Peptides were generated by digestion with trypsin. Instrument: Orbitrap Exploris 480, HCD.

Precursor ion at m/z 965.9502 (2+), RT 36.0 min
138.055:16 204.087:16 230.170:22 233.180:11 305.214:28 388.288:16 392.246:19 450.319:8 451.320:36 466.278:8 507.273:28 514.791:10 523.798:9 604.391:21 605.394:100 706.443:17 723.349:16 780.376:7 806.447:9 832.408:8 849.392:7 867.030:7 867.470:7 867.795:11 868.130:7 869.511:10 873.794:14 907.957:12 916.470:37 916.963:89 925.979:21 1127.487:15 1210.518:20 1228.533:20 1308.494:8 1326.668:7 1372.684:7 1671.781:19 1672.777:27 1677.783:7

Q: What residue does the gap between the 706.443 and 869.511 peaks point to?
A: The separation is 163.068, consistent with tyrosine (Y) at residue mass 163.063.

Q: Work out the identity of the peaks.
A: 305.214 -> intact tag | 392.246 -> b1 | 451.320 -> y1 | 507.273 -> b2 | 605.394 -> y3 | 706.443 -> y4 | 723.349 -> b4 | 780.376 -> b5 | 849.392 -> b6-H3PO4 | 869.511 -> y5 | 916.963 -> precursor-H3PO4^2 | 1127.487 -> b8-H3PO4 | 1228.533 -> b9-H3PO4 | 1308.494 -> b9-H2O

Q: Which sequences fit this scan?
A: [TMTpro]-SDSEGS[Phospho]DYTPGK[TMTpro] [near certain, 99%]

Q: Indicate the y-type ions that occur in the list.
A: y1, y3, y4 and y5.

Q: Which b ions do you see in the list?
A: b1, b2, b4 and b5.